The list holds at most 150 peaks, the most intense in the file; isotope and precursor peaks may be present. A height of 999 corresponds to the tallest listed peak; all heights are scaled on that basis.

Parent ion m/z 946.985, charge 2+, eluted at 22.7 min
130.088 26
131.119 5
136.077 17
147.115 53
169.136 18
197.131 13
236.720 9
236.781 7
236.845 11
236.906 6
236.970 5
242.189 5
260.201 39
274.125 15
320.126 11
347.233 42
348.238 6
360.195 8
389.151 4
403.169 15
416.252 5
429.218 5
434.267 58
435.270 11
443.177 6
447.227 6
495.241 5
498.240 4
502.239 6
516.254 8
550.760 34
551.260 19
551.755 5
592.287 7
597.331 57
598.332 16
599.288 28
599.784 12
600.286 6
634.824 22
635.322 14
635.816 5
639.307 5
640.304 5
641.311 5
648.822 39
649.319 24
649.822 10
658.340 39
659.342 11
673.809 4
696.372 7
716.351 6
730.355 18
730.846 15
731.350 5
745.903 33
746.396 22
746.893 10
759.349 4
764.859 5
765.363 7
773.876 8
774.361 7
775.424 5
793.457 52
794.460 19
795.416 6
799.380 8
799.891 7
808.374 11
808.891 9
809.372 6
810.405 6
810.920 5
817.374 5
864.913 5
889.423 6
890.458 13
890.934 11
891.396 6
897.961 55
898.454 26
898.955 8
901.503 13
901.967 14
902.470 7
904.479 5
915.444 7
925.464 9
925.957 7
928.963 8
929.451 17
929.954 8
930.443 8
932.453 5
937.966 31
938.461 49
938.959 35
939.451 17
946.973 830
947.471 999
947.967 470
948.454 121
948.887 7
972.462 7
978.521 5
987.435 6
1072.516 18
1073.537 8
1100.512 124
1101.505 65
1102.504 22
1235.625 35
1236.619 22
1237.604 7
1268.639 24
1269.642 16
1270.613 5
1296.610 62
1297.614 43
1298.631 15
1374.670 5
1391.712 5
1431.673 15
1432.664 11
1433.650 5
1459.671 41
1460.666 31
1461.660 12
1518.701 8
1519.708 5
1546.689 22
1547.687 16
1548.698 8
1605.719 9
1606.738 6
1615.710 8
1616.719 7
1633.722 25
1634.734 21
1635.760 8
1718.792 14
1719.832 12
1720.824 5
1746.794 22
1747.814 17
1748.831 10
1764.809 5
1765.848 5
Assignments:
147.115  y1 +K
260.201  y2 +L
347.233  y3 +S
434.267  y4 +S
597.331  y5 +Y
793.457  y7 +PV
1235.625  y11
1391.712  y12 +R
696.372  y12^2
745.903  y13^2 +V
274.125  b2 +IC(+57.02)
403.169  b3 +E
502.239  b4 +V
658.340  b5 +R
972.462  b8 +PC(+57.02)G
1100.512  b9 +Q
550.760  b9^2
599.288  b10^2 +P
648.822  b11^2 +V
730.355  b12^2 +Y
773.876  b13^2 +S
130.088  y1-NH3
242.189  y2-H2O
416.252  y4-H2O
904.479  y8-NH3
641.311  b5-NH3
640.304  b11-NH3^2
764.859  b13-H2O^2
765.363  b13-NH3^2
808.374  b14-H2O^2
864.913  b15-H2O^2
1072.516  a9
937.966  prec-H2O^2
938.461  prec-NH3^2
169.136  internal PV-CO
197.131  internal PV
360.195  internal PVY
389.151  internal C(+57.02)EV
443.177  internal PC(+57.02)GQ
447.227  internal PVYS
136.077  immonium Y
348.238  y3 iso1
435.270  y4 iso1
551.260  b9^2 iso1
598.332  y5 iso1
599.784  b10^2 iso1
600.286  b10^2 iso2
649.319  b11^2 iso1
649.822  b11^2 iso2
659.342  b5 iso1
794.460  y7 iso1
938.959  prec-NH3^2 iso1
1236.619  y11 iso1
First choice: IC(+57.02)EVRPC(+57.02)GQPVYSSLK [near certain, 99%]
Molecular formula: C81H133N23O25S2
Matched intensity: 24%
Cleavages seen: 12 of 15
Protein match: CCN family member 1 (CCN1, O00622)
Protein's organism: Homo sapiens
Precursor neutral mass: 1891.955 Da
Order not fixed by the main ion series: I1-C2, P6-G8

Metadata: The specimen is from Homo sapiens. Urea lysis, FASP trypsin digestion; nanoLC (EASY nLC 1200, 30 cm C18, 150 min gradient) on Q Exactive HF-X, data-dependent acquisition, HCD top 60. The digesting enzyme was trypsin. Fragmentation by HCD.